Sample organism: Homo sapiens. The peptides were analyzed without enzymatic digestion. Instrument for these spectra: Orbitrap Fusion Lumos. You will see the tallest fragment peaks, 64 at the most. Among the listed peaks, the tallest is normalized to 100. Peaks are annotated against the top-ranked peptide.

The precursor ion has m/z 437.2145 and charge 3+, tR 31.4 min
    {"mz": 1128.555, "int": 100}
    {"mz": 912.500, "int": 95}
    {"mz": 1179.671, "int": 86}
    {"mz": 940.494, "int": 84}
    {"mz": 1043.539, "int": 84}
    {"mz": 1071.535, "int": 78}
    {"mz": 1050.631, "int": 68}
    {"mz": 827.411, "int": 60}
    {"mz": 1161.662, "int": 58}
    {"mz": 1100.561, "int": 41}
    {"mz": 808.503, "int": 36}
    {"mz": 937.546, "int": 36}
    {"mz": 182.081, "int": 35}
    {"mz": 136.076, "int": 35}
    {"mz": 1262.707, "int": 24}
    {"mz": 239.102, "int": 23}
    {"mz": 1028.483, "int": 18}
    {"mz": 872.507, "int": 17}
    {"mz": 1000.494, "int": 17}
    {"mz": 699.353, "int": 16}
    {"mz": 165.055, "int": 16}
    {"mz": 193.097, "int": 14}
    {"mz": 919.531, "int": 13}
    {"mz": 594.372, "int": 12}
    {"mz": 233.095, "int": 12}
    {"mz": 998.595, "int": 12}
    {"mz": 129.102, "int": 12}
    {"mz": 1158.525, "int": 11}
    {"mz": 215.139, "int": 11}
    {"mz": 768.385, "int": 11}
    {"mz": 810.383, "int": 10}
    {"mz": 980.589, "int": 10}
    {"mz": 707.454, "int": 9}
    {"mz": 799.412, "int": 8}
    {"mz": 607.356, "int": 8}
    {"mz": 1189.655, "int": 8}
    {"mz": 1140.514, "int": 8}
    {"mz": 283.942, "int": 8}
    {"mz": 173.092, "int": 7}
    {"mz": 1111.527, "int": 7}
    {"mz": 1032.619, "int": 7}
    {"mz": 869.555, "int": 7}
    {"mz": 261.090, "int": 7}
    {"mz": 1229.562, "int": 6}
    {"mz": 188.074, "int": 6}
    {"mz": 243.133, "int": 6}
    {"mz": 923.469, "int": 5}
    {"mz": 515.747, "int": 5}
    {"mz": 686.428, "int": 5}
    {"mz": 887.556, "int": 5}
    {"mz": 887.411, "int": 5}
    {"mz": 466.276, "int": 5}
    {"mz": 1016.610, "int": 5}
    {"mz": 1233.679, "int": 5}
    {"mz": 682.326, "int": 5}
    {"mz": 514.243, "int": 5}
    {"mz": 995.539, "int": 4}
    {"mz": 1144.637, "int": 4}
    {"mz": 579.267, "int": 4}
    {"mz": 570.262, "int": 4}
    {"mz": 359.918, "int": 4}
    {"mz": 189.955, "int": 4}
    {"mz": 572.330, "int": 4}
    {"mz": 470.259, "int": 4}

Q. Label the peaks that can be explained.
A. {"182.081": "y1 +Y", "239.102": "y2 +G", "699.353": "b5", "827.411": "b6 +Q", "940.494": "b7 +L", "1071.535": "b8 +M", "1128.555": "b9 +G", "682.326": "b5-NH3", "810.383": "b6-NH3", "923.469": "b7-NH3", "1111.527": "b9-NH3", "799.412": "a6", "912.500": "a7", "1043.539": "a8", "1100.561": "a9", "136.076": "immonium Y"}

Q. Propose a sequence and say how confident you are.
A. RERQEQLMGY (confidence 0.99)

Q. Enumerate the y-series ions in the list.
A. y1 and y2.

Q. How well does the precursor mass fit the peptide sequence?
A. Using the theoretical m/z of 437.2154, one obtains an error of -2.1 ppm.